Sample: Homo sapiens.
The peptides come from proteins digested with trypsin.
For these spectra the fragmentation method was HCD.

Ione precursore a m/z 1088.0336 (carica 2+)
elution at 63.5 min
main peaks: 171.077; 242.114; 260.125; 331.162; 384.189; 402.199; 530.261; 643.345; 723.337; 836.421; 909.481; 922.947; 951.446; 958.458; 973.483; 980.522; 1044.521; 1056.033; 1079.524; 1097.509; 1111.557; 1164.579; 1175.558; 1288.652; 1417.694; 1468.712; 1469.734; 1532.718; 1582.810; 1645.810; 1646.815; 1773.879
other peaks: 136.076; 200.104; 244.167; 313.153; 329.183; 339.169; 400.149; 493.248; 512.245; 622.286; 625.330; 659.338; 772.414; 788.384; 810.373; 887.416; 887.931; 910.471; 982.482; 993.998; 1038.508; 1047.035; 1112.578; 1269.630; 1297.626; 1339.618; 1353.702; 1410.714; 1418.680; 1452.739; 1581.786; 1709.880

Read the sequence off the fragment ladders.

Neutral mass 2174.053 Da (precursor m/z 1088.0336, 2+).

Take water plus a proton (19.018) as the start and read the y series from the C-terminus:
y? 493.248: +474.230 = a gap of unknown composition
y? 622.286: +129.038 = E
y? 723.337: +101.051 = T
y? 836.421: +113.084 = L/I
y? 973.483: +137.062 = H
y? 1044.521: +71.038 = A
y? 1175.558: +131.037 = M
y? 1288.652: +113.094 = L/I
y? 1417.694: +129.042 = E
y? 1532.718: +115.024 = D
y? 1645.810: +113.092 = L/I
y? 1773.879: +128.069 = Q
Between the last y ion and the whole peptide (MH+): 401.18 = a gap of unknown composition

Start at 1.007 (a proton) and follow the b series from the N-terminus:
b? 260.125: +259.118 = a gap that may be C(+57.02) + V, or K + M, or M + Q (this step gives no order)
b? 331.162: +71.037 = A
b? 402.199: +71.037 = A
b? 530.261: +128.062 = Q
b? 643.345: +113.084 = L/I
b? 887.416: +244.071 = a gap that may be D + E, or M(+15.99) + P (this step gives no order)
b? 1339.618: +452.202 = a gap of unknown composition

Together the steps give <259.118>AAQLDELMAHLTE<474.230>, with each open stretch written as its mass. L stands for leucine or isoleucine, which have the same mass.

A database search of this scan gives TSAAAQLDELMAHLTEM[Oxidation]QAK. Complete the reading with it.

259.118: TSA, 259.117 by calculation
474.230: M[Oxidation]QAK, 474.226 by calculation
The whole peptide comes to 2174.035 Da, against 2174.053 measured.

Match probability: 0.99
Ions assigned: b2-H2O 171.077; internal-AQ 200.104; b3-H2O 242.114; b3 260.125; b4-H2O 313.153; y3-NH3 329.183; b4 331.162; b5-H2O 384.189; b5 402.199; y4 493.248; b6-H2O 512.245; b6 530.261; y5 622.286; b7-H2O 625.330; b7 643.345; y6-CH4SO 659.338; y6 723.337; y7 836.421; b9 887.416; y8-CH4SO 909.481; y16 2+ 922.947; y17 2+ 958.458; y8 973.483; y9-CH4SO 980.522; b10-H2O 982.482; y18 2+ 993.998; y9 1044.521; precursor-CH4SO 2+ 1056.033; precursor-NH3 2+ 1079.524; y10-CH4SO 1111.557; y10 1175.558; y11 1288.652; b13 1339.618; y12 1417.694; b14 1452.739; y13-CH4SO 1468.712; y13 1532.718; y14 1645.810; y14 isotope 1646.815; y15 1773.879